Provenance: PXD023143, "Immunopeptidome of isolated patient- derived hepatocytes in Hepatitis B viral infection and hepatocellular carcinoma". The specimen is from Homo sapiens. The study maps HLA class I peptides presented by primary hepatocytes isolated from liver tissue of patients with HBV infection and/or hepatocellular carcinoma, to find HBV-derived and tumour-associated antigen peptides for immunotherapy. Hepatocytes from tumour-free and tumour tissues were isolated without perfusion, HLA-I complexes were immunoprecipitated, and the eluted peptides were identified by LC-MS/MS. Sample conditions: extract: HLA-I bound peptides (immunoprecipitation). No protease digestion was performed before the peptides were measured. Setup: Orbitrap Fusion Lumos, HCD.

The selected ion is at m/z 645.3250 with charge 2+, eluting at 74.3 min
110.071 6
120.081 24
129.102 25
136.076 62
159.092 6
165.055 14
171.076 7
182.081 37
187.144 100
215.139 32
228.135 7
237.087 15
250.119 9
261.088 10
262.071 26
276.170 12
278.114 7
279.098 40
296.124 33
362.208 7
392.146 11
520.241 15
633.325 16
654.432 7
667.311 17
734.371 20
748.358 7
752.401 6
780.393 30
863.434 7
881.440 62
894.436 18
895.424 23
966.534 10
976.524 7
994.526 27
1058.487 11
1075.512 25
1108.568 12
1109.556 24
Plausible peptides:
* TLFKEDFINY (very strong, 99%)
Modified residues: none; Monoisotopic mass: 1288.6340 Da; Intensity explained: 68%; Backbone bonds with an ion: 6 of 9; Species: Homo sapiens; Neutral mass: 1288.635 Da; Order not fixed by the main ion series: T1-L2, K4-D6
Interpreted peaks:
120.08,immonium F
136.08,immonium Y
182.08,y1
187.14,a2
215.14,b2
228.14,internal IN
276.17,internal FK
278.11,y2-18
279.10,y2-17
296.12,y2
362.21,b3
392.15,internal EDF
520.24,internal FKED
734.37,b6
863.43,b7-18
881.44,b7
966.53,a8
976.52,b8-18
994.53,b8
1058.49,y8-17
1075.51,y8
1108.57,b9